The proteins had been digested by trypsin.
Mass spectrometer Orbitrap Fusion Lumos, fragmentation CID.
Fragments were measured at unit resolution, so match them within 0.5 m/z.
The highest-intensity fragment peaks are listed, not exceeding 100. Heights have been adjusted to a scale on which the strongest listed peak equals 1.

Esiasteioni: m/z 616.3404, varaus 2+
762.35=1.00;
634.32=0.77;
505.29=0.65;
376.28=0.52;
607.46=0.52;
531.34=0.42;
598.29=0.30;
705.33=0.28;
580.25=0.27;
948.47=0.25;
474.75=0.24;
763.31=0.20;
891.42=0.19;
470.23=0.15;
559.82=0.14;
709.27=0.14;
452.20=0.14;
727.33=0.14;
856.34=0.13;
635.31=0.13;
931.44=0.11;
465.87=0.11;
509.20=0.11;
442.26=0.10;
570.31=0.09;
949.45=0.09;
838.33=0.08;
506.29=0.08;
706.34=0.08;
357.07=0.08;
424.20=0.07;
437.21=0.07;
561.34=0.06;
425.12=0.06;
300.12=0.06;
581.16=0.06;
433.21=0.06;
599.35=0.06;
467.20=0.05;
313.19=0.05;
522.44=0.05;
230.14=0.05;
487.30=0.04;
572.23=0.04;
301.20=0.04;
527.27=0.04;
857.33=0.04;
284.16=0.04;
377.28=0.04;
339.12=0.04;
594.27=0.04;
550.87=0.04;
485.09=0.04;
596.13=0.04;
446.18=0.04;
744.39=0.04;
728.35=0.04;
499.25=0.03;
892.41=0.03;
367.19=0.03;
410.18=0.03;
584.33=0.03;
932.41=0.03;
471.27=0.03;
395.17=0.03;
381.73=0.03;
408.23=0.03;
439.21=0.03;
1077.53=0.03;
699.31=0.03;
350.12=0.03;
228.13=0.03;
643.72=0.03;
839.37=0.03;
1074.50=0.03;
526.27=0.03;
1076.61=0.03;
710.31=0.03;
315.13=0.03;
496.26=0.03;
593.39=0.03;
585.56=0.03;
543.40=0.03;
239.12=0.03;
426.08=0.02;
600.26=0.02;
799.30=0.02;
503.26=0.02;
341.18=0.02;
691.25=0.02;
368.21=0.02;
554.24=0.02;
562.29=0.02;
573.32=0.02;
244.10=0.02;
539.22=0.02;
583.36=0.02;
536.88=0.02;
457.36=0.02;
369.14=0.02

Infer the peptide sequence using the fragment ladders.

For the precursor at m/z 616.3404 in charge state 2+, the neutral mass is 1230.666 Da.

y series, read from the C-terminus, beginning at water plus a proton (19.018):
y1 376.28: +357.26 = K(+229.16)
y2 505.29: +129.01 = E
y3 634.32: +129.03 = E
y4 705.33: +71.01 = A
y5 762.35: +57.02 = G
y6 891.42: +129.07 = E
y7 948.47: +57.05 = G
Gap from the last y ion to MH+: 283.20 = a gap consistent with P + W

The b series is read from the N-terminus and starts from a proton (1.007):
b ion 284.16: +283.15 = a gap consistent with P + W
b ion 341.18: +57.02 = G
b ion 470.23: +129.05 = E
b ion 527.27: +57.04 = G
b ion 598.29: +71.02 = A
b ion 727.33: +129.04 = E
b ion 856.34: +129.01 = E
How far from the last b ion to MH+ minus water? 357.32 = K(+229.16)

Partial sequence: <gap 283.15>GEGAEEK[TMT6plex].

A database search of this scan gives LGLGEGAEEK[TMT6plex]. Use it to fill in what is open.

LGL accounts for the 283.15 gap (calc. 283.190).
The peptide's calculated mass is 1230.666 Da.

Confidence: very strong
Matched peaks:
284.16 b3
313.19 a4
341.18 b4
376.28 y1
377.28 y1 M+1
442.26 a5
452.20 b5-H2O
465.87 y7-H2O 2+
470.23 b5
471.27 b5 M+1
474.75 y7 2+
487.30 y2-H2O
505.29 y2
506.29 y2 M+1
509.20 b6-H2O
527.27 b6
531.34 y8 2+
559.82 y9 2+
570.31 a7
580.25 b7-H2O
581.16 b7-H2O M+1
598.29 b7
599.35 b7 M+1
607.46 prec-H2O 2+
634.32 y3
635.31 y3 M+1
705.33 y4
706.34 y4 M+1
709.27 b8-H2O
710.31 b8-H2O M+1
727.33 b8
728.35 b8 M+1
744.39 y5-H2O
762.35 y5
763.31 y5 M+1
838.33 b9-H2O
839.37 b9-H2O M+1
856.34 b9
857.33 b9 M+1
891.42 y6
892.41 y6 M+1
931.44 y7-NH3
932.41 y7-NH3 M+1
948.47 y7
949.45 y7 M+1